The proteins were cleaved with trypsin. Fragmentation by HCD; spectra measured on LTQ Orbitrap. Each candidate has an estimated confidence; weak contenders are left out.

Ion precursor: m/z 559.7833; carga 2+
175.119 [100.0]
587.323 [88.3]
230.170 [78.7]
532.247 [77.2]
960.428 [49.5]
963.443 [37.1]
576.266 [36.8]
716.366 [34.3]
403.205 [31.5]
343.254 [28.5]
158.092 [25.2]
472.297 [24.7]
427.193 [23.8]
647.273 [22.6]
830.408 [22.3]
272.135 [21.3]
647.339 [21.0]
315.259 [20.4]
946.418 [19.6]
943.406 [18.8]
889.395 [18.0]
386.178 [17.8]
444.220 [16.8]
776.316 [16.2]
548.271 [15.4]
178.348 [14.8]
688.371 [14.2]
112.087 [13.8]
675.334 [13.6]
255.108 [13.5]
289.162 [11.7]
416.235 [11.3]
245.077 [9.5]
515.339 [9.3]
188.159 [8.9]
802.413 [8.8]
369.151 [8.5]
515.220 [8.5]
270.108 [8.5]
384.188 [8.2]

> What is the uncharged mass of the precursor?
Computed: 1117.552 Da. Method: (m/z − 1.00728) × 2.

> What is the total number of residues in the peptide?
It has 7 residues.

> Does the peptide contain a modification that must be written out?
Yep: a TMT 6/10/11-plex tag on the N-terminus.

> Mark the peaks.
175.12 is y1 +R | 289.16 is y2 +N | 403.21 is y3 +N | 532.25 is y4 +E | 647.27 is y5 +D | 776.32 is y6 +E | 343.25 is b1 +[+229.1629]-L | 472.30 is b2 +E | 587.32 is b3 +D | 716.37 is b4 +E | 830.41 is b5 +N | 158.09 is y1-NH3 | 272.14 is y2-NH3 | 386.18 is y3-NH3 | 515.22 is y4-NH3 | 315.26 is a1 | 688.37 is a4 | 802.41 is a5 | 245.08 is internal ED | 112.09 is immonium R-NH3 | 230.17 is whole tag

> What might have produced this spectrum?
  [+229.1629]-LEDENNR	99%

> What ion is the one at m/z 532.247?
m/z 532.247 is labelled y4, which refers to the last 4 residues (ENNR), charge 1+.